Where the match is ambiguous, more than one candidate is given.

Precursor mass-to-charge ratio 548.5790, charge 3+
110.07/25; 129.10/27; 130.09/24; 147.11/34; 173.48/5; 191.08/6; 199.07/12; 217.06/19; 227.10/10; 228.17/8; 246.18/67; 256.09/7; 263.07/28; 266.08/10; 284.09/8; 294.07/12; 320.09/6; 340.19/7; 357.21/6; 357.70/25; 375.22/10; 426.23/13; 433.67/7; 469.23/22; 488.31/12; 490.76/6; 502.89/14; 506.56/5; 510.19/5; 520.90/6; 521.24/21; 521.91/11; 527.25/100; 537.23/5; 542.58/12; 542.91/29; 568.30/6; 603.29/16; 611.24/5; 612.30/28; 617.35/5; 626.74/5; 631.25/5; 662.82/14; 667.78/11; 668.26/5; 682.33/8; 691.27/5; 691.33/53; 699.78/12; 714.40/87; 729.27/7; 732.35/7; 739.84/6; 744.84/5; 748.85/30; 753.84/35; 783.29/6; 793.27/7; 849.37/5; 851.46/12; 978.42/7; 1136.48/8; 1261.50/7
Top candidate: M[+15.9949]DGTENEHPEIEVK
Reliability: 99%
Elemental formula: C67H106N18O28S
Calculated monoisotopic mass: 1642.7145 Da
Precursor error: +0.4 ppm
Matched intensity: 76%
Source protein: Protein disulfide-isomerase (PDI, O48949)
Residues: 451-464
Precursor neutral mass: 1642.715 Da
Order not fixed by the main ion series: E5-N6
Ions assigned: H immonium 110.07 | y1-H2O 129.10 | y1-NH3 130.09 | y1 147.11 | b2-CH4SO 199.07 | PE internal 227.10 | y2-H2O 228.17 | y2 246.18 | b3-CH4SO 256.09 | b2 263.07 | b3 320.09 | PEI internal 340.19 | y3-H2O 357.21 | y6^2 357.70 | y3 375.22 | y7^2 426.23 | PEIE internal 469.23 | y4 488.31 | y8^2 490.76 | precursor-CH4SO^3 527.25 | precursor-H2O^3 542.58 | precursor-NH3^3 542.91 | PEIEV internal 568.30 | y10-H2O^2 603.29 | y10^2 612.30 | y5 617.35 | b11-NH3^2 626.74 | y11^2 662.82 | y12-H2O^2 682.33 | b12-NH3^2 691.27 | y12^2 691.33 | b12^2 699.78 | y6 714.40 | b7-CH4SO 729.27 | y13-H2O^2 739.84 | y13^2 748.85 | b7 793.27 | y7 851.46

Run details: Species: Chlamydomonas reinhardtii. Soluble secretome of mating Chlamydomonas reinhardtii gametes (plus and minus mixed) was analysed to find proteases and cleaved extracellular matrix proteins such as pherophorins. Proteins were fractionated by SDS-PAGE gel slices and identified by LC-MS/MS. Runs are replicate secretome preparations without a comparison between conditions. Sample details: material: soluble secretome of mating gametes; extract: SDS-PAGE gel slice, tryptic digest. The proteins underwent trypsin digestion. Spectra from Orbitrap Fusion.